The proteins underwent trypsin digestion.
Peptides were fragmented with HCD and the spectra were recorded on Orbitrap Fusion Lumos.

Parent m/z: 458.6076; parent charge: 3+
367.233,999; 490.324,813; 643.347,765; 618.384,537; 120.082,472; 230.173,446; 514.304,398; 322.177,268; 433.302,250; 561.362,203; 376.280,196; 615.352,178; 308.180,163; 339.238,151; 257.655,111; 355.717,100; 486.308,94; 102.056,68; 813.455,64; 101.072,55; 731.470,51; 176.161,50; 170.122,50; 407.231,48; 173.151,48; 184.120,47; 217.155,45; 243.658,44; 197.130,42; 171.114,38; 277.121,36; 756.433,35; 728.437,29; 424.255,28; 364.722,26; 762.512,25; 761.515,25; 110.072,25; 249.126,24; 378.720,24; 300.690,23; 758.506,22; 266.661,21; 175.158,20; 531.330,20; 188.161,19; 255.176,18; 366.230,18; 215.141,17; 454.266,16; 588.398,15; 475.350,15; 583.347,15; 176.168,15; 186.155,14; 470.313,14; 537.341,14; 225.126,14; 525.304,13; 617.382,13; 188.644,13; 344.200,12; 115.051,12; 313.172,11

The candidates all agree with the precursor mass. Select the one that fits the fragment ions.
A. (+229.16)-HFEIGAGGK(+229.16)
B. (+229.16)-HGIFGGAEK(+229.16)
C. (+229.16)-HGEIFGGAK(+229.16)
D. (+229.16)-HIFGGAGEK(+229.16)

Choice A ((+229.16)-HFEIGAGGK(+229.16)).

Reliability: high
Interpreted peaks: 102.056 is imm(E); 110.072 is imm(H); 115.051 is internal GG; 120.082 is imm(F); 171.114 is internal IG; 184.120 is b1++; 188.644 is y1++; 217.155 is y2++; 230.173 is tag ion; 249.126 is internal FE-CO; 257.655 is b2++; 277.121 is internal FE; 313.172 is b3-H2O++; 322.177 is b3++; 339.238 is a1; 367.233 is b1; 376.280 is y1; 378.720 is b4++; 407.231 is b5++; 433.302 is y2; 486.308 is a2; 490.324 is y3; 514.304 is b2; 561.362 is y4; 615.352 is a3; 618.384 is y5; 643.347 is b3; 728.437 is a4; 731.470 is y6; 756.433 is b4; 813.455 is b5